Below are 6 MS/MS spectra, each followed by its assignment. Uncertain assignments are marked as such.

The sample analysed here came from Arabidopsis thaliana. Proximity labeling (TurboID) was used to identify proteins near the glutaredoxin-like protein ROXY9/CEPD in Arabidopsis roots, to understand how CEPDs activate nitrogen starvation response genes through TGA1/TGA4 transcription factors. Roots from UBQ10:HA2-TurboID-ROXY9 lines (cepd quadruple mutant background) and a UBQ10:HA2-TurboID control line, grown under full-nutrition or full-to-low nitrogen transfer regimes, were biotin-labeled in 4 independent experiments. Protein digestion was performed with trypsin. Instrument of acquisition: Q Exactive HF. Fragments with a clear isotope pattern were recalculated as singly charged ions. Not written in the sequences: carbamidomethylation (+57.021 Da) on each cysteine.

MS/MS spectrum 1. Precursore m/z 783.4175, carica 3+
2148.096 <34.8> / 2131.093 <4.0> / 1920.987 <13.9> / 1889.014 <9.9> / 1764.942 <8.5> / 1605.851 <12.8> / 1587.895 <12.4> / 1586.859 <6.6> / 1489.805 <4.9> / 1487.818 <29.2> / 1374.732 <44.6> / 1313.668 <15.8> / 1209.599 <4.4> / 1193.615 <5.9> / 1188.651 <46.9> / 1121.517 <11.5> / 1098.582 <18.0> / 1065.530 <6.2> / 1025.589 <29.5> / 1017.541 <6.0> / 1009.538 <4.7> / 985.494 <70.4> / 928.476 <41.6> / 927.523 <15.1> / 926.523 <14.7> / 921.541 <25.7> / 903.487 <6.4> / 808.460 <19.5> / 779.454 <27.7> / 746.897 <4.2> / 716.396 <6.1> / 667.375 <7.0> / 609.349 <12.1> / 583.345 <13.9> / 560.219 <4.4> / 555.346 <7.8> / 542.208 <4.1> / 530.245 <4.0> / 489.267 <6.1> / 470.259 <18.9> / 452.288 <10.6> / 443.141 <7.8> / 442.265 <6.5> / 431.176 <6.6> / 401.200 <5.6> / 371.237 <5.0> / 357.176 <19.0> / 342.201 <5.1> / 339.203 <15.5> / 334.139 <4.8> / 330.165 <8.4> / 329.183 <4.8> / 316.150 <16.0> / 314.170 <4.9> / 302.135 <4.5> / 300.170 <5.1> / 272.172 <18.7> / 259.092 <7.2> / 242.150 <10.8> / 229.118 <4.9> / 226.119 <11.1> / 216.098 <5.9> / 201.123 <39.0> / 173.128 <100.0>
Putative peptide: SLEESDVVLWYVFGITHVPR picked at isotope +2 (0.90)
Modifications: none | Chemical formula: C110H164N26O31
Matched peaks:
2148.096 <34.8> <n/a> / 2131.093 <4.0> <n/a> / 1920.987 <13.9> <n/a> / 1889.014 <9.9> <n/a> / 1764.942 <8.5> <n/a> / 1605.851 <12.8> <n/a> / 1587.895 <12.4> <n/a> / 1586.859 <6.6> <n/a> / 1489.805 <4.9> <n/a> / 1487.818 <29.2> <y12> / 1374.732 <44.6> <y11> / 1313.668 <15.8> <n/a> / 1209.599 <4.4> <n/a> / 1193.615 <5.9> <n/a> / 1188.651 <46.9> <y10> / 1121.517 <11.5> <n/a> / 1098.582 <18.0> <n/a> / 1065.530 <6.2> <n/a> / 1025.589 <29.5> <y9> / 1017.541 <6.0> <n/a> / 1009.538 <4.7> <n/a> / 985.494 <70.4> <n/a> / 928.476 <41.6> <n/a> / 927.523 <15.1> <y8 13C> / 926.523 <14.7> <y8> / 921.541 <25.7> <n/a> / 903.487 <6.4> <n/a> / 808.460 <19.5> <n/a> / 779.454 <27.7> <y7> / 746.897 <4.2> <n/a> / 716.396 <6.1> <n/a> / 667.375 <7.0> <n/a> / 609.349 <12.1> <y5> / 583.345 <13.9> <n/a> / 560.219 <4.4> <n/a> / 555.346 <7.8> <n/a> / 542.208 <4.1> <n/a> / 530.245 <4.0> <n/a> / 489.267 <6.1> <n/a> / 470.259 <18.9> <n/a> / 452.288 <10.6> <n/a> / 443.141 <7.8> <n/a> / 442.265 <6.5> <n/a> / 431.176 <6.6> <internal ESDV> / 401.200 <5.6> <internal SDVV> / 371.237 <5.0> <y3> / 357.176 <19.0> <n/a> / 342.201 <5.1> <n/a> / 339.203 <15.5> <n/a> / 334.139 <4.8> <n/a> / 330.165 <8.4> <b3> / 329.183 <4.8> <n/a> / 316.150 <16.0> <n/a> / 314.170 <4.9> <internal DVV> / 302.135 <4.5> <internal SDV> / 300.170 <5.1> <n/a> / 272.172 <18.7> <y2> / 259.092 <7.2> <n/a> / 242.150 <10.8> <n/a> / 229.118 <4.9> <n/a> / 226.119 <11.1> <n/a> / 216.098 <5.9> <n/a> / 201.123 <39.0> <b2> / 173.128 <100.0> <a2>

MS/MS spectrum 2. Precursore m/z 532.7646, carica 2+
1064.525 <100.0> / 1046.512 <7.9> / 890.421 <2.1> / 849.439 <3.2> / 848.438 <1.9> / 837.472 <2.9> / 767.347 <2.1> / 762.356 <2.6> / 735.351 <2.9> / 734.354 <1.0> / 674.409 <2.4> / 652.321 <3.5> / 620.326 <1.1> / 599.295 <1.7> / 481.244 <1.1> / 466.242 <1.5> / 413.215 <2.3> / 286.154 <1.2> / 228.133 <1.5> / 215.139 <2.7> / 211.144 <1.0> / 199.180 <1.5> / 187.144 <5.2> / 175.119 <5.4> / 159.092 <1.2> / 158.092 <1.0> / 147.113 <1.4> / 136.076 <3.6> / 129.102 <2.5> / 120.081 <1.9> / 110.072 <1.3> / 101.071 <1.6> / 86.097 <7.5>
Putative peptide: (+27.99)-IRDWYQR (0.80); something else (0.20)
Matched peaks:
1064.525 <100.0> <precursor> / 1046.512 <7.9> <n/a> / 890.421 <2.1> <b6> / 849.439 <3.2> <n/a> / 848.438 <1.9> <n/a> / 837.472 <2.9> <n/a> / 767.347 <2.1> <y5> / 762.356 <2.6> <b5> / 735.351 <2.9> <n/a> / 734.354 <1.0> <n/a> / 674.409 <2.4> <n/a> / 652.321 <3.5> <y4> / 620.326 <1.1> <n/a> / 599.295 <1.7> <b4> / 481.244 <1.1> <n/a> / 466.242 <1.5> <y3> / 413.215 <2.3> <b3> / 286.154 <1.2> <y2-17> / 228.133 <1.5> <n/a> / 215.139 <2.7> <n/a> / 211.144 <1.0> <n/a> / 199.180 <1.5> <n/a> / 187.144 <5.2> <n/a> / 175.119 <5.4> <y1> / 159.092 <1.2> <immonium W> / 158.092 <1.0> <y1-17> / 147.113 <1.4> <n/a> / 136.076 <3.6> <immonium Y> / 129.102 <2.5> <n/a> / 120.081 <1.9> <n/a> / 110.072 <1.3> <n/a> / 101.071 <1.6> <immonium Q> / 86.097 <7.5> <immonium L/I>

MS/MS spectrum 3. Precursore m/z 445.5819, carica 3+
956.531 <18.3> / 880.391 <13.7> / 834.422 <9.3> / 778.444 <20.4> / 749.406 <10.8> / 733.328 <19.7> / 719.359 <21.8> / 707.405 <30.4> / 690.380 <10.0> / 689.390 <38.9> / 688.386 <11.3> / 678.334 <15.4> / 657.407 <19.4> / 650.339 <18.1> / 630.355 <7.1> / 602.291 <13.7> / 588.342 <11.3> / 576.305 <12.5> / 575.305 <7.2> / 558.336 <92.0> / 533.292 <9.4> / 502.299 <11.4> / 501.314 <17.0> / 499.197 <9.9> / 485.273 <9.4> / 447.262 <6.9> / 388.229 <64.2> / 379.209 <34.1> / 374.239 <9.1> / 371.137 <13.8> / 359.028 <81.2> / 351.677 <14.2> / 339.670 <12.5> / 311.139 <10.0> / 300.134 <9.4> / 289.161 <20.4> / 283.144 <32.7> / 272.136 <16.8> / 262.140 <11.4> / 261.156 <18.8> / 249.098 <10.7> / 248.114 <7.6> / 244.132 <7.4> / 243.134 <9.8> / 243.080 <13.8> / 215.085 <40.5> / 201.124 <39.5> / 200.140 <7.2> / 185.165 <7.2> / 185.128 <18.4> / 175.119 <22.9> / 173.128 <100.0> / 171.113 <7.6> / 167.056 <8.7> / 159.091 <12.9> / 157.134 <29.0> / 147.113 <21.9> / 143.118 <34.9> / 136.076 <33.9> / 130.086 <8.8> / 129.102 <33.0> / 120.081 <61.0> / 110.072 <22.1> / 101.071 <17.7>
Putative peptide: LQHPW(+15.99)VGIVNR (0.70); something else (0.30)
Matched peaks:
956.531 <18.3> <y8> / 880.391 <13.7> <n/a> / 834.422 <9.3> <b7> / 778.444 <20.4> <n/a> / 749.406 <10.8> <n/a> / 733.328 <19.7> <n/a> / 719.359 <21.8> <n/a> / 707.405 <30.4> <n/a> / 690.380 <10.0> <n/a> / 689.390 <38.9> <n/a> / 688.386 <11.3> <n/a> / 678.334 <15.4> <b5> / 657.407 <19.4> <y6> / 650.339 <18.1> <a5> / 630.355 <7.1> <n/a> / 602.291 <13.7> <n/a> / 588.342 <11.3> <n/a> / 576.305 <12.5> <n/a> / 575.305 <7.2> <n/a> / 558.336 <92.0> <y5> / 533.292 <9.4> <n/a> / 502.299 <11.4> <n/a> / 501.314 <17.0> <y4> / 499.197 <9.9> <n/a> / 485.273 <9.4> <n/a> / 447.262 <6.9> <n/a> / 388.229 <64.2> <y3> / 379.209 <34.1> <b3> / 374.239 <9.1> <n/a> / 371.137 <13.8> <n/a> / 359.028 <81.2> <n/a> / 351.677 <14.2> <n/a> / 339.670 <12.5> <b5^2> / 311.139 <10.0> <n/a> / 300.134 <9.4> <n/a> / 289.161 <20.4> <y2> / 283.144 <32.7> <n/a> / 272.136 <16.8> <y2-17> / 262.140 <11.4> <n/a> / 261.156 <18.8> <n/a> / 249.098 <10.7> <n/a> / 248.114 <7.6> <n/a> / 244.132 <7.4> <n/a> / 243.134 <9.8> <n/a> / 243.080 <13.8> <n/a> / 215.085 <40.5> <n/a> / 201.124 <39.5> <n/a> / 200.140 <7.2> <n/a> / 185.165 <7.2> <n/a> / 185.128 <18.4> <n/a> / 175.119 <22.9> <y1> / 173.128 <100.0> <n/a> / 171.113 <7.6> <n/a> / 167.056 <8.7> <n/a> / 159.091 <12.9> <immonium W> / 157.134 <29.0> <n/a> / 147.113 <21.9> <n/a> / 143.118 <34.9> <n/a> / 136.076 <33.9> <n/a> / 130.086 <8.8> <n/a> / 129.102 <33.0> <n/a> / 120.081 <61.0> <n/a> / 110.072 <22.1> <immonium H> / 101.071 <17.7> <immonium Q>

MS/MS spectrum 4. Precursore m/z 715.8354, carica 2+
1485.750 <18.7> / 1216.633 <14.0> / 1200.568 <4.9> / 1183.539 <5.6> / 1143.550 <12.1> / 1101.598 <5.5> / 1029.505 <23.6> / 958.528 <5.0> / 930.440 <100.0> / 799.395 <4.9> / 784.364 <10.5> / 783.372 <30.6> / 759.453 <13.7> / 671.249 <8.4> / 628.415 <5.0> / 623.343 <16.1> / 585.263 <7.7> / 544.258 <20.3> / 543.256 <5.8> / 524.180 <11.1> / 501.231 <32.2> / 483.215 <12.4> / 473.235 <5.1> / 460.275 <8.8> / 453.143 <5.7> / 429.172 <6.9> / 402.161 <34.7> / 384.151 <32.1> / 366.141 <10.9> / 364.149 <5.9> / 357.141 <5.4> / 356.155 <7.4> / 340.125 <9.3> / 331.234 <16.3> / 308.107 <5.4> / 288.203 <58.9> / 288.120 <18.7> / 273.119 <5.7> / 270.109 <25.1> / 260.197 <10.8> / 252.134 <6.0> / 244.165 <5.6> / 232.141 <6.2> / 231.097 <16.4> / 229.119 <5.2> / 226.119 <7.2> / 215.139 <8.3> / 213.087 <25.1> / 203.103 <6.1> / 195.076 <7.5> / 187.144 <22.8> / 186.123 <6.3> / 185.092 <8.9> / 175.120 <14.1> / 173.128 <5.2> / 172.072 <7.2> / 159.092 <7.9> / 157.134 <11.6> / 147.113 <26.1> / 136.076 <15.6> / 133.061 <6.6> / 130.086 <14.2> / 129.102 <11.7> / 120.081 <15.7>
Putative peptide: (+27.99)-TTGNVFCYEAIK (0.60); TT(+27.99)GNVFCYEAIK (0.15); T(+27.99)TGNVFCYEAIK (0.15)
The peaks do not settle the modification site.
Matched peaks (top candidate):
1485.750 <18.7> <n/a> / 1216.633 <14.0> <n/a> / 1200.568 <4.9> <y10> / 1183.539 <5.6> <y10-17> / 1143.550 <12.1> <y9> / 1101.598 <5.5> <n/a> / 1029.505 <23.6> <y8> / 958.528 <5.0> <n/a> / 930.440 <100.0> <y7> / 799.395 <4.9> <n/a> / 784.364 <10.5> <n/a> / 783.372 <30.6> <y6> / 759.453 <13.7> <n/a> / 671.249 <8.4> <n/a> / 628.415 <5.0> <n/a> / 623.343 <16.1> <y5> / 585.263 <7.7> <n/a> / 544.258 <20.3> <n/a> / 543.256 <5.8> <n/a> / 524.180 <11.1> <internal CYEA> / 501.231 <32.2> <b5> / 483.215 <12.4> <b5-18> / 473.235 <5.1> <a5> / 460.275 <8.8> <y4> / 453.143 <5.7> <internal CYE> / 429.172 <6.9> <n/a> / 402.161 <34.7> <b4> / 384.151 <32.1> <b4-18> / 366.141 <10.9> <n/a> / 364.149 <5.9> <internal YEA> / 357.141 <5.4> <n/a> / 356.155 <7.4> <n/a> / 340.125 <9.3> <n/a> / 331.234 <16.3> <y3> / 308.107 <5.4> <internal FC> / 288.203 <58.9> <n/a> / 288.120 <18.7> <b3> / 273.119 <5.7> <internal TGN> / 270.109 <25.1> <b3-18> / 260.197 <10.8> <y2> / 252.134 <6.0> <n/a> / 244.165 <5.6> <n/a> / 232.141 <6.2> <n/a> / 231.097 <16.4> <b2> / 229.119 <5.2> <n/a> / 226.119 <7.2> <n/a> / 215.139 <8.3> <n/a> / 213.087 <25.1> <b2-18> / 203.103 <6.1> <a2> / 195.076 <7.5> <n/a> / 187.144 <22.8> <n/a> / 186.123 <6.3> <n/a> / 185.092 <8.9> <n/a> / 175.120 <14.1> <n/a> / 173.128 <5.2> <n/a> / 172.072 <7.2> <internal GN> / 159.092 <7.9> <n/a> / 157.134 <11.6> <n/a> / 147.113 <26.1> <y1> / 136.076 <15.6> <immonium Y> / 133.061 <6.6> <n/a> / 130.086 <14.2> <y1-17> / 129.102 <11.7> <y1-18> / 120.081 <15.7> <immonium F>

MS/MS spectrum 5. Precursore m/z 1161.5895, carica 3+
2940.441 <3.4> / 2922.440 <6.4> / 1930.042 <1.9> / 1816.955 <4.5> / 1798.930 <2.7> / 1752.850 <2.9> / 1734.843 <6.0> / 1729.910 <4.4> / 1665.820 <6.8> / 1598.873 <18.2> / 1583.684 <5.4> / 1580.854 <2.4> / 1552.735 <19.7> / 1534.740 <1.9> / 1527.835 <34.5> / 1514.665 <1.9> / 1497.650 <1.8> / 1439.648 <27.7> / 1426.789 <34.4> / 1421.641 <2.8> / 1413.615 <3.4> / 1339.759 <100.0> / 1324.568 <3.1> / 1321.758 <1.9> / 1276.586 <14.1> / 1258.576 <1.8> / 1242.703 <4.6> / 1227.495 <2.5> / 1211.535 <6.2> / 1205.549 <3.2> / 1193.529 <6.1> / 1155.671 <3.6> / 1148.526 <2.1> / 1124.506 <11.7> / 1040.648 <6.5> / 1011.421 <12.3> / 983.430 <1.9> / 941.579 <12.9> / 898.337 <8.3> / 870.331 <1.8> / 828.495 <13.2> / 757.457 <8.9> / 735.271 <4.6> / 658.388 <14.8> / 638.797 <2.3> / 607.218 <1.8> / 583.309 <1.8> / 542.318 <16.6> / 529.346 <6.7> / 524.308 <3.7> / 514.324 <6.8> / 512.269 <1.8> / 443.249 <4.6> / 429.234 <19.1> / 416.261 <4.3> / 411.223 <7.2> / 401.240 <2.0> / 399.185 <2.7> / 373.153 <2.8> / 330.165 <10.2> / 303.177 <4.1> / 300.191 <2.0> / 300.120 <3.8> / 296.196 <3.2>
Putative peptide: VISELPSDCFGAYIISMATSPSDVLAVELLQR picked at isotope +1 (0.99)
Modifications: only the fixed ones | Chemical formula: C154H249N37O50S2
Matched peaks:
2940.441 <3.4> <y27> / 2922.440 <6.4> <y27-18> / 1930.042 <1.9> <y18> / 1816.955 <4.5> <y17> / 1798.930 <2.7> <y17-18> / 1752.850 <2.9> <b16> / 1734.843 <6.0> <b16-18> / 1729.910 <4.4> <y16> / 1665.820 <6.8> <b15> / 1598.873 <18.2> <y15> / 1583.684 <5.4> <n/a> / 1580.854 <2.4> <y15-18> / 1552.735 <19.7> <b14> / 1534.740 <1.9> <n/a> / 1527.835 <34.5> <y14> / 1514.665 <1.9> <n/a> / 1497.650 <1.8> <n/a> / 1439.648 <27.7> <b13> / 1426.789 <34.4> <y13> / 1421.641 <2.8> <b13-18> / 1413.615 <3.4> <n/a> / 1339.759 <100.0> <y12> / 1324.568 <3.1> <n/a> / 1321.758 <1.9> <n/a> / 1276.586 <14.1> <b12> / 1258.576 <1.8> <b12-18> / 1242.703 <4.6> <y11> / 1227.495 <2.5> <n/a> / 1211.535 <6.2> <n/a> / 1205.549 <3.2> <b11> / 1193.529 <6.1> <n/a> / 1155.671 <3.6> <y10> / 1148.526 <2.1> <b10> / 1124.506 <11.7> <n/a> / 1040.648 <6.5> <y9> / 1011.421 <12.3> <n/a> / 983.430 <1.9> <n/a> / 941.579 <12.9> <y8> / 898.337 <8.3> <n/a> / 870.331 <1.8> <n/a> / 828.495 <13.2> <y7> / 757.457 <8.9> <y6> / 735.271 <4.6> <n/a> / 658.388 <14.8> <y5> / 638.797 <2.3> <n/a> / 607.218 <1.8> <internal PSDCF> / 583.309 <1.8> <internal PSDVLA> / 542.318 <16.6> <b5> / 529.346 <6.7> <y4> / 524.308 <3.7> <b5-18> / 514.324 <6.8> <a5> / 512.269 <1.8> <internal PSDVL> / 443.249 <4.6> <internal ISEL> / 429.234 <19.1> <b4> / 416.261 <4.3> <y3> / 411.223 <7.2> <b4-18> / 401.240 <2.0> <a4> / 399.185 <2.7> <internal PSDV> / 373.153 <2.8> <n/a> / 330.165 <10.2> <internal ISE> / 303.177 <4.1> <y2> / 300.191 <2.0> <b3> / 300.120 <3.8> <internal PSD> / 296.196 <3.2> <n/a>

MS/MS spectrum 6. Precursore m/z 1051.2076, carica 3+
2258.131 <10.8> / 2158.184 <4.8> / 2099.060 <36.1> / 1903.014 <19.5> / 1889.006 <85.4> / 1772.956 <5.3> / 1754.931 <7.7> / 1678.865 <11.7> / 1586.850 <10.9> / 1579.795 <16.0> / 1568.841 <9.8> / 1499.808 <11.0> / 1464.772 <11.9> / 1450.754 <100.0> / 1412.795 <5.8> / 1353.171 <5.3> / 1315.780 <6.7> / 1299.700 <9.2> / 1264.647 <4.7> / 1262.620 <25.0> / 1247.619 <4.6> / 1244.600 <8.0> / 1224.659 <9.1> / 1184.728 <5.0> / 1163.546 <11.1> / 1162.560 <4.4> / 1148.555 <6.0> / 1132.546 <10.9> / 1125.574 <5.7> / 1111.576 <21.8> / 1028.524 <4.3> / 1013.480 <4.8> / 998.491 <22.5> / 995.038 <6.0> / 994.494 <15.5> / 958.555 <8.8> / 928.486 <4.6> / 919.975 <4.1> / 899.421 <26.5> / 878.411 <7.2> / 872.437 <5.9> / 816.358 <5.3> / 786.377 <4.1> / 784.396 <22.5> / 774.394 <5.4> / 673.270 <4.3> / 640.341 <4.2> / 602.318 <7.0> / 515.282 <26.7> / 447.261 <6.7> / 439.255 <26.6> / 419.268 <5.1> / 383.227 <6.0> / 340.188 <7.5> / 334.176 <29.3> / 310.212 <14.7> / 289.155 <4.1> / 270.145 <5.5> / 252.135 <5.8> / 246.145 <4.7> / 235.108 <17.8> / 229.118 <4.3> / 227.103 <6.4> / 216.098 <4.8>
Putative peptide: FSVLSYPVPQLGNQGISGVNVGYGPM(+15.99)AVGAR picked at isotope +1 (0.45); FSVLSYPVPQLGN(+0.98)QGISGVNVGYGPM(+15.99)AVGAR (0.05); something else (0.50)
The 1 Da shift has two readings: isotope or deamidation.
Matched peaks (top candidate):
2258.131 <10.8> <y23> / 2158.184 <4.8> <n/a> / 2099.060 <36.1> <n/a> / 1903.014 <19.5> <n/a> / 1889.006 <85.4> <n/a> / 1772.956 <5.3> <n/a> / 1754.931 <7.7> <n/a> / 1678.865 <11.7> <n/a> / 1586.850 <10.9> <n/a> / 1579.795 <16.0> <n/a> / 1568.841 <9.8> <n/a> / 1499.808 <11.0> <y16-64> / 1464.772 <11.9> <n/a> / 1450.754 <100.0> <n/a> / 1412.795 <5.8> <n/a> / 1353.171 <5.3> <n/a> / 1315.780 <6.7> <n/a> / 1299.700 <9.2> <n/a> / 1264.647 <4.7> <n/a> / 1262.620 <25.0> <n/a> / 1247.619 <4.6> <n/a> / 1244.600 <8.0> <n/a> / 1224.659 <9.1> <n/a> / 1184.728 <5.0> <n/a> / 1163.546 <11.1> <n/a> / 1162.560 <4.4> <n/a> / 1148.555 <6.0> <n/a> / 1132.546 <10.9> <n/a> / 1125.574 <5.7> <n/a> / 1111.576 <21.8> <n/a> / 1028.524 <4.3> <n/a> / 1013.480 <4.8> <n/a> / 998.491 <22.5> <n/a> / 995.038 <6.0> <n/a> / 994.494 <15.5> <n/a> / 958.555 <8.8> <n/a> / 928.486 <4.6> <n/a> / 919.975 <4.1> <n/a> / 899.421 <26.5> <n/a> / 878.411 <7.2> <n/a> / 872.437 <5.9> <n/a> / 816.358 <5.3> <n/a> / 786.377 <4.1> <n/a> / 784.396 <22.5> <n/a> / 774.394 <5.4> <y8> / 673.270 <4.3> <n/a> / 640.341 <4.2> <n/a> / 602.318 <7.0> <n/a> / 515.282 <26.7> <n/a> / 447.261 <6.7> <b4> / 439.255 <26.6> <n/a> / 419.268 <5.1> <a4> / 383.227 <6.0> <n/a> / 340.188 <7.5> <n/a> / 334.176 <29.3> <b3> / 310.212 <14.7> <n/a> / 289.155 <4.1> <n/a> / 270.145 <5.5> <n/a> / 252.135 <5.8> <n/a> / 246.145 <4.7> <n/a> / 235.108 <17.8> <b2> / 229.118 <4.3> <n/a> / 227.103 <6.4> <n/a> / 216.098 <4.8> <n/a>